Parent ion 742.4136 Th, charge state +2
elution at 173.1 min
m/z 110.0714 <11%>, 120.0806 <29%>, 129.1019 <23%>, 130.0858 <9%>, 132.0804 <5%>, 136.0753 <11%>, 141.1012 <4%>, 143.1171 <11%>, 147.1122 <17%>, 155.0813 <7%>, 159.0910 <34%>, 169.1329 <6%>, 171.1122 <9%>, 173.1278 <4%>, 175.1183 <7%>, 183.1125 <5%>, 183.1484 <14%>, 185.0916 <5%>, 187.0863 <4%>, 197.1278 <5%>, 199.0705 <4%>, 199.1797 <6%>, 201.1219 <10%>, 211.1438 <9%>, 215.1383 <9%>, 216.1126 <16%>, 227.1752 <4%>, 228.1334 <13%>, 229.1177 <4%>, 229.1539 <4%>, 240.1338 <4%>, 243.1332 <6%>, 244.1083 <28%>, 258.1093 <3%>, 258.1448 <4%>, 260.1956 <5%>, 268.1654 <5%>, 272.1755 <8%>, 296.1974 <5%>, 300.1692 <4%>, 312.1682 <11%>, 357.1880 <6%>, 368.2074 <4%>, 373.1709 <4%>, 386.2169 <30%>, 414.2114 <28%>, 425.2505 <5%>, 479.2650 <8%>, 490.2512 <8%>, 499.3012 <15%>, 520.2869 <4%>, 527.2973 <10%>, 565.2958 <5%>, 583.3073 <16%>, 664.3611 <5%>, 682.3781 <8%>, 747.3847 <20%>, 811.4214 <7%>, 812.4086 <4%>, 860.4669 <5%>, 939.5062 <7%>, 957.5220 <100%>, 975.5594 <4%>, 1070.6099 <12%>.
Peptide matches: {"GIGWIPIGSLDVEK": "confident"}
PTMs: none | Formula: C69H110N16O20 | Calculated mass: 1482.8082 Da | Mass error: +3.0 ppm | Explained intensity: 72% | Bonds covered: 8 of 13
Peak identities: 957.5220 y9, 159.0910 Imm-W, 386.2169 a4, 244.1083 internal GW, 414.2114 b4, 129.1019 y1-H2O, 747.3847 y7, 147.1122 y1, 583.3073 internal PIGSLD, 216.1126 internal GW-CO, 499.3012 a5, 183.1484 internal IP-CO, 228.1334 b3, 1070.6099 y10, 143.1171 a2, 527.2973 b5, 201.1219 internal SL, 211.1438 internal IP, 130.0858 y1-NH3, 171.1122 b2, 490.2512 y4, 272.1755 internal WI-CO, 479.2650 y9^2, 939.5062 y9-H2O, 357.1880 internal IGW, 183.1125 internal SL-H2O, 268.1654 internal PIG, 860.4669 y8, 173.1278 internal SL-CO, 258.1448 y2-H2O, 229.1177 internal LD, 300.1692 internal WI, 373.1709 internal GSLD

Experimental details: The sample was obtained from Danio rerio. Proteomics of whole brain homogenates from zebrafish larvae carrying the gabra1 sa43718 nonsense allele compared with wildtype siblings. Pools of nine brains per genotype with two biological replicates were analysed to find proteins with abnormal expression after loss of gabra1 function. Sample conditions: material: whole brain homogenate. Enzymatic digestion was performed using trypsin. Data acquired on Q Exactive.